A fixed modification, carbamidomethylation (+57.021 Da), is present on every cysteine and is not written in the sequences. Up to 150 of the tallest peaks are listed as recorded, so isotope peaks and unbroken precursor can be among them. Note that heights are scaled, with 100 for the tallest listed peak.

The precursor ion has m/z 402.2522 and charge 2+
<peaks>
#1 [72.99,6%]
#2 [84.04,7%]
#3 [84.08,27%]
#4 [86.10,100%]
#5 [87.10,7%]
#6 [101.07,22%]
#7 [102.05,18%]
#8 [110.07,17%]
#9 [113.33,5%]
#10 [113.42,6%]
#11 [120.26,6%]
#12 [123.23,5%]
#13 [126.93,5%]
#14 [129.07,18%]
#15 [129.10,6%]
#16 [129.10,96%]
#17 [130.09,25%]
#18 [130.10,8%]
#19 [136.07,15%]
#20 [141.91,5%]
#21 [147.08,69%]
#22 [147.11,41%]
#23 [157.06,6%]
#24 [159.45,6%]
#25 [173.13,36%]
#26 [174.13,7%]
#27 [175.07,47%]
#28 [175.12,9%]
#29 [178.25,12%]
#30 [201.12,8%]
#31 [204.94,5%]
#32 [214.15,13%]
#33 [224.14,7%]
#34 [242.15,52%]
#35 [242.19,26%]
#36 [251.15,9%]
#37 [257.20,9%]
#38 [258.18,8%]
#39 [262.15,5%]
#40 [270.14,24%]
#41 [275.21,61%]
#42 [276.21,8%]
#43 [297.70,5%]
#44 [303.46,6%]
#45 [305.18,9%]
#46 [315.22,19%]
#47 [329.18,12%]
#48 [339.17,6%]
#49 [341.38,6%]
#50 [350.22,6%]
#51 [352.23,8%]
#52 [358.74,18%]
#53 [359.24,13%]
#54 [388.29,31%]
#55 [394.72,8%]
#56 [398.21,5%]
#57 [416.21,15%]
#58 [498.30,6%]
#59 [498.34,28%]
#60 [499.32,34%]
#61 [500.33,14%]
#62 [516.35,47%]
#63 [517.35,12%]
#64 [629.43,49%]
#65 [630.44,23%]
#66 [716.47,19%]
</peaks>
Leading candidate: SSIQIKK
Estimated probability: 99%
Precursor mass error: -1.7 ppm; Explained intensity: 83%; Bonds covered: 6 of 6; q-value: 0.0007; Order not shown by the fragments: none
Annotated peaks: 86.10 = imm(L/I) | 129.10 = y1-H2O | 147.08 = a2 | 275.21 = y2 | 242.15 = int. IQ | 629.43 = y5 | 175.07 = b2 | 516.35 = y4 | 147.11 = y1 | 173.13 = int. SI-CO | 499.32 = y4-NH3 | 388.29 = y3 | 498.34 = y4-H2O | 84.08 = imm(K-NH3) | 242.19 = int. IK | 130.09 = y1-NH3 | 270.14 = b3-H2O | 630.44 = y5 M+1 | 101.07 = imm(Q) | 315.22 = y5 2+ | 716.47 = y6 | 358.74 = y6 2+ | 416.21 = b4 | 500.33 = y4-NH3 M+1 | 359.24 = y6 2+ M+1 | 214.15 = int. IQ-CO | 329.18 = int. SIQ | 517.35 = y4 M+1 | 257.20 = y2-H2O | 130.10 = y1-H2O M+1 | 201.12 = int. SI | 258.18 = y2-NH3 | 276.21 = y2 M+1 | 84.04 = imm(Q-NH3) | 174.13 = int. SI-CO M+1 | 87.10 = imm(L/I) M+1 | 350.22 = y6-NH3 2+ | 157.06 = b2-H2O | 398.21 = b4-H2O

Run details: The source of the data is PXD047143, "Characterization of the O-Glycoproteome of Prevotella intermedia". The sample analysed here came from Prevotella intermedia ATCC 25611 = DSM 20706. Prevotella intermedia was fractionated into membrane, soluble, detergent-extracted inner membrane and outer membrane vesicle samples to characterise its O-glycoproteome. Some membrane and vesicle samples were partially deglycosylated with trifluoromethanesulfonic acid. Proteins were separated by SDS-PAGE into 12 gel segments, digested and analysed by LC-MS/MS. The sample: strain: ATCC 25611. For digestion, trypsin was used. Instrument | Orbitrap Fusion Lumos.